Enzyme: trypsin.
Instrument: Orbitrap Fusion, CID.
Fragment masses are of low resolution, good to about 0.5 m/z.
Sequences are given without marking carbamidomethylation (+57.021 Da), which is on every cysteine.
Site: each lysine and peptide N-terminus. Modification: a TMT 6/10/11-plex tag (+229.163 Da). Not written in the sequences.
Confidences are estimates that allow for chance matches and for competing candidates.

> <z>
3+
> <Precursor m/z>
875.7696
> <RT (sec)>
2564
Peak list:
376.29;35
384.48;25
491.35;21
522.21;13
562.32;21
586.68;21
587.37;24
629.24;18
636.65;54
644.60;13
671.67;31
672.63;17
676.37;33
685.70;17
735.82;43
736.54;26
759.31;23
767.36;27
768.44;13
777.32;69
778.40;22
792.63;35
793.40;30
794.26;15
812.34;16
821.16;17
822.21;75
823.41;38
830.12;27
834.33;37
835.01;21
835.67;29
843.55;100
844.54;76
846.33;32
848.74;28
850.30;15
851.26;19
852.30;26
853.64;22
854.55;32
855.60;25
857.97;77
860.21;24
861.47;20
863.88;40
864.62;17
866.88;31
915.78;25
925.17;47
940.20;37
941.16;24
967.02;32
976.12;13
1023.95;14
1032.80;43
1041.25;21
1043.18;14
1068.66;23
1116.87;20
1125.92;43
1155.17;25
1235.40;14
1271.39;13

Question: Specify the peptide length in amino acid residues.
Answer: Number of residues: 18.

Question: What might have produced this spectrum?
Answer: RHEDFEEVAQNTYTNADK, 99%

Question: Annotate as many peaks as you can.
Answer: 843.55: b12²⁺, 777.32: y5, 636.65: b8²⁺, 925.17: b13²⁺, 1032.80: b15²⁺, 735.82: b10²⁺, 1125.92: b17²⁺, 940.20: y6, 376.29: y1, 676.37: y4, 671.67: b9²⁺, 767.36: b4, 384.48: b4²⁺, 941.16: y6 iso1, 759.31: y5-H2O, 778.40: y5 iso1, 1041.25: y7, 491.35: y2, 562.32: y3, 586.68: b7²⁺, 522.21: b6²⁺, 768.44: b4 iso1, 1271.39: b8

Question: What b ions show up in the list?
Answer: b4, b6, b7, b8, b9, b10, b12, b13, b15 and b17.